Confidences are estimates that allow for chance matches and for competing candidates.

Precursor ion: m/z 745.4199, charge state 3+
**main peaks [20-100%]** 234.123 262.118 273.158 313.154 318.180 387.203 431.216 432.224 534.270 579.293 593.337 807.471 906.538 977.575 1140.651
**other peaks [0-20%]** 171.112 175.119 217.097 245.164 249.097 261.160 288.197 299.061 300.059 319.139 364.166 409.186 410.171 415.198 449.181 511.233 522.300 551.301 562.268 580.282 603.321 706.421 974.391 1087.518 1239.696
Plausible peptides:
- QHVNKQLFVYAVTIASLFR: secure, 99%
Formula: C105H164N28O26; Precursor error: +0.3 ppm; Bonds covered: 9 of 18; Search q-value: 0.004; Taxon: Drosophila melanogaster; Residues whose order the peaks leave open: Q1-F8, S16-F18
Marked peaks: 175.119 = y(1) | 249.097 = b(2)-NH3 | 522.300 = y(4) | 593.337 = y(5) | 706.421 = y(6) | 807.471 = y(7) | 906.538 = y(8) | 977.575 = y(9) | 1140.651 = y(10) | 1239.696 = y(11)

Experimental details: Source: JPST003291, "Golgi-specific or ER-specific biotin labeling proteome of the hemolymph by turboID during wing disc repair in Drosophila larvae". Biological source: Drosophila melanogaster. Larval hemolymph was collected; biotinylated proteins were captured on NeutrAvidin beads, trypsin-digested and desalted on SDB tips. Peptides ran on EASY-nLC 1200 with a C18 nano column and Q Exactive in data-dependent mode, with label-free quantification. Sample conditions: material: larval hemolymph; genotype: fat body Mgat2-V5-TurboID (Golgi-targeted); treatment: wing disc ablation. The protease used was trypsin. Fragmentation: HCD; instrument: Q Exactive.